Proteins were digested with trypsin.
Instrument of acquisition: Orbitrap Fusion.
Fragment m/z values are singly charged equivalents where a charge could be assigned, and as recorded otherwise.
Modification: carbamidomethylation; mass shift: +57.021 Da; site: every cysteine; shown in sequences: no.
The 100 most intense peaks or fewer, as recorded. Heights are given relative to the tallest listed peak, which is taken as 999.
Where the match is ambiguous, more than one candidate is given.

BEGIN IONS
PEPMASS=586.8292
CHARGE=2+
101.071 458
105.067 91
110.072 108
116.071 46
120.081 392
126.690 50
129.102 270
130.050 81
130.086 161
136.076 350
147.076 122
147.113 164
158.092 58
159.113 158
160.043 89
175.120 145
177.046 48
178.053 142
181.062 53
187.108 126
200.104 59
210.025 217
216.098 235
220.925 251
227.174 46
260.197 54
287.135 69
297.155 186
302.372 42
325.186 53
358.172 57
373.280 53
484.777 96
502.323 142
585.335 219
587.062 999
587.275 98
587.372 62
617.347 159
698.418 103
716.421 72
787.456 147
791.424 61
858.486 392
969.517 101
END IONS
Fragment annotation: 147.113 y1 +K; 260.197 y2 +L; 373.280 y3 +L; 502.323 y4 +E; 617.347 y5 +D; 716.421 y6 +V; 787.456 y7 +A; 858.486 y8 +A; 187.108 b2 +VS; 129.102 y1-H2O; 130.086 y1-NH3; 969.517 y9-NH3; 484.777 y9-H2O++; 297.155 b3-H2O; 159.113 a2; 287.135 internal SQA; 358.172 internal SQAA; 101.071 imm. Q
Putative peptide: VSQAAVDELLK [secure]
Modifications: none
Formula: C51H89N13O18
Theoretical neutral mass: 1171.6449 Da
Matched intensity: 40%
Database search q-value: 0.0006